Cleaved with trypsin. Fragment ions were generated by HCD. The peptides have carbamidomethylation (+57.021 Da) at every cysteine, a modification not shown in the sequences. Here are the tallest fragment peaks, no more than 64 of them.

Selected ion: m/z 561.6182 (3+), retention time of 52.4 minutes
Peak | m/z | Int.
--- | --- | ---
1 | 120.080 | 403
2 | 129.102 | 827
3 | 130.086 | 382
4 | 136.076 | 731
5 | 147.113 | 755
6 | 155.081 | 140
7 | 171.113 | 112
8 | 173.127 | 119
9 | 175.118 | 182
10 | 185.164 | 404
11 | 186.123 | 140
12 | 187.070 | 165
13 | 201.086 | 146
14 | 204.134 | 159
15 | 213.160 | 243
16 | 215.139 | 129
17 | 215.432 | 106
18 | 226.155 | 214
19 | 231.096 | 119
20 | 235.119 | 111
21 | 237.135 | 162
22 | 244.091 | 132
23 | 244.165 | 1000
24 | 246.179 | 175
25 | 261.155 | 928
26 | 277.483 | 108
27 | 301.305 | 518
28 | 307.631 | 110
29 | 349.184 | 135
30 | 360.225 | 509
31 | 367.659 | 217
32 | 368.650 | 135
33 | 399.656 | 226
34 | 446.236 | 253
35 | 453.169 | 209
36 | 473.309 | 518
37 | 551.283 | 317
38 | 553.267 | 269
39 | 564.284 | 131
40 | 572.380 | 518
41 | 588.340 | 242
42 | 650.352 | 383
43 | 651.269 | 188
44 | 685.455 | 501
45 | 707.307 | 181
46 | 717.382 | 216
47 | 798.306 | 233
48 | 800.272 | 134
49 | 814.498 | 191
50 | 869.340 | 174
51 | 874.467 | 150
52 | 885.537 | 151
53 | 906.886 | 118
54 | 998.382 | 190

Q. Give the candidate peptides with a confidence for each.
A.
#1 TPHAEDM[+15.9949]AELVIVGGK	0.99

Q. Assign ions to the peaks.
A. y3 at 261.155; y1-18 at 129.102; y1 at 147.113; y5 at 473.309; y6 at 572.380; y4 at 360.225; y7 at 685.455; y1-17 at 130.086; b7 at 798.306; b7^2 at 399.656; int HAED at 453.169; y8 at 814.498; b9 at 998.382; b6 at 651.269; b8 at 869.340; y2 at 204.134; y9 at 885.537; y2-18 at 186.123; a2 at 171.113

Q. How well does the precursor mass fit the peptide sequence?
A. The calculated m/z is 561.6188, so the error is -1.0 ppm.